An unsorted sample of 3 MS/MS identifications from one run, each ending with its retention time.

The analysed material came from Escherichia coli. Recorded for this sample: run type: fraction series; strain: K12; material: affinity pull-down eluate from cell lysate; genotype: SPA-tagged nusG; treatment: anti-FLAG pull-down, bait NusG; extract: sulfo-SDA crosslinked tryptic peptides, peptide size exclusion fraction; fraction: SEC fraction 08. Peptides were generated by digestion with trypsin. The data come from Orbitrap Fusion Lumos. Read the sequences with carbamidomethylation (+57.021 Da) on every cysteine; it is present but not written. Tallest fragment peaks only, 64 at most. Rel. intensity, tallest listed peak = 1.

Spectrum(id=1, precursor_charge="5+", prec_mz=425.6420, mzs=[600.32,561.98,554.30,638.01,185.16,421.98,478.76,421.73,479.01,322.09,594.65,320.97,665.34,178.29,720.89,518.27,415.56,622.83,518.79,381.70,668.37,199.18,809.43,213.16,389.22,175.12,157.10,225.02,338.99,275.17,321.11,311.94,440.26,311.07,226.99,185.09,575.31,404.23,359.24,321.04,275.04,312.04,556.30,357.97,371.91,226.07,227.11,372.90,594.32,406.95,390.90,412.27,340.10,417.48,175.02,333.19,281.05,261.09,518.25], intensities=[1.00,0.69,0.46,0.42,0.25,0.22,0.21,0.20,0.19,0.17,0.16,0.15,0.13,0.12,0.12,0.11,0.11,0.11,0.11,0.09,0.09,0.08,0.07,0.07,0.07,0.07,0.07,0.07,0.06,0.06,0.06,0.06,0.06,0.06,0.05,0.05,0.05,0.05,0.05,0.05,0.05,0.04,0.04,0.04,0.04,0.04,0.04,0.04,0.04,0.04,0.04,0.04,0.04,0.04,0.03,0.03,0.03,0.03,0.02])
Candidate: VILDSRPVHAARPHSEAIR
Match probability: 99%
Next best: none close
Peak annotations: 175.12 is y1 | 185.16 is a2 | 213.16 is b2 | 359.24 is y3 | 415.56 is y11^3 | 440.26 is internal-SRPV | 518.79 is y9^2 | 554.30 is y10^2 | 561.98 is y15^3 | 575.31 is y5 | 600.32 is y16^3 | 622.83 is y11^2 | 638.01 is y17^3 | 720.89 is y13^2 | 809.43 is y7
Retention time: 20.1 min

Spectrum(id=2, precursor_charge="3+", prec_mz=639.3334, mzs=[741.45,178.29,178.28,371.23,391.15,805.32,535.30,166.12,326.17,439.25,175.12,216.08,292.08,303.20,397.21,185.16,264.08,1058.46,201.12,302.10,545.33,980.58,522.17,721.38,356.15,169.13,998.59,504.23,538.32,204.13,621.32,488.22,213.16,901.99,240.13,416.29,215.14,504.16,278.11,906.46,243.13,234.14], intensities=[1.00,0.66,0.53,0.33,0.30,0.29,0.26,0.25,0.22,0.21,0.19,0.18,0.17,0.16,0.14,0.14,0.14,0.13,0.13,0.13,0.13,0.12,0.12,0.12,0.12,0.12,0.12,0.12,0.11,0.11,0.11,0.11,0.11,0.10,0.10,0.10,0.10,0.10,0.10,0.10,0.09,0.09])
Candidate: CMVIGEDLGTVPVEIVGK
Match probability: 99%
Next best: none close
Peak annotations: 185.16 is internal-VI-CO | 201.12 is internal-TV | 204.13 is y2 | 213.16 is internal-VI | 215.14 is internal-EI-CO | 243.13 is internal-EI | 264.08 is a2 | 292.08 is b2 | 302.10 is internal-GED | 303.20 is y3 | 326.17 is internal-PVE | 371.23 is y7^2 | 391.15 is b3 | 416.29 is y4 | 439.25 is internal-PVEI | 504.23 is b4 | 538.32 is internal-PVEIV | 545.33 is y5 | 741.45 is y7 | 805.32 is b7 | 980.58 is y10-H2O | 998.59 is y10 | 1058.46 is b10-H2O
Retention time: 63.0 min

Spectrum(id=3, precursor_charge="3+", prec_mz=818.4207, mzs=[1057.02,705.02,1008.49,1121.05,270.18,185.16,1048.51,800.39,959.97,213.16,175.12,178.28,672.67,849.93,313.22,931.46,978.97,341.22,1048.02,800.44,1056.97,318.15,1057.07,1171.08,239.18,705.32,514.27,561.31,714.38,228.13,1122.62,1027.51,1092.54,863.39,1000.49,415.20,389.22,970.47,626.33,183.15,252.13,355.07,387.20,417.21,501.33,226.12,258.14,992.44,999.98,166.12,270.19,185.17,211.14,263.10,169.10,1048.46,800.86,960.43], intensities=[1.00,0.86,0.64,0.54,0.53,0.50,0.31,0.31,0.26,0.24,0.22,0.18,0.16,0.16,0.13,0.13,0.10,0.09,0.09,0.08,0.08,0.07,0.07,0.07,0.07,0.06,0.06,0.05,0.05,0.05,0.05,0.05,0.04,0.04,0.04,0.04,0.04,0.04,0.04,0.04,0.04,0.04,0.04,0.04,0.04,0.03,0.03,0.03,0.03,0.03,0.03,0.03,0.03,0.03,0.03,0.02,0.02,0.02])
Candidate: LVGAPPGYVGYEEGGYLTEAVRR
Match probability: 99%
Next best: none close
Peak annotations: 169.10 is internal-AP | 175.12 is y1 | 185.16 is a2 | 213.16 is b2 | 226.12 is internal-GAP | 228.13 is internal-VGA | 252.13 is internal-PPG | 270.18 is b3 | 313.22 is a4 | 318.15 is internal-PGY | 341.22 is b4 | 415.20 is internal-PPGY | 417.21 is internal-PGYV | 501.33 is y4 | 514.27 is internal-PPGYV | 561.31 is y10^2 | 800.39 is y14^2 | 849.93 is y15^2 | 931.46 is y16^2 | 959.97 is y17^2 | 999.98 is y18-NH3^2 | 1000.49 is y18-NH3^2+i | 1008.49 is y18^2 | 1048.02 is y19-H2O^2 | 1048.51 is y19-NH3^2 | 1057.02 is y19^2 | 1092.54 is y20^2 | 1121.05 is y21^2
Retention time: 45.6 min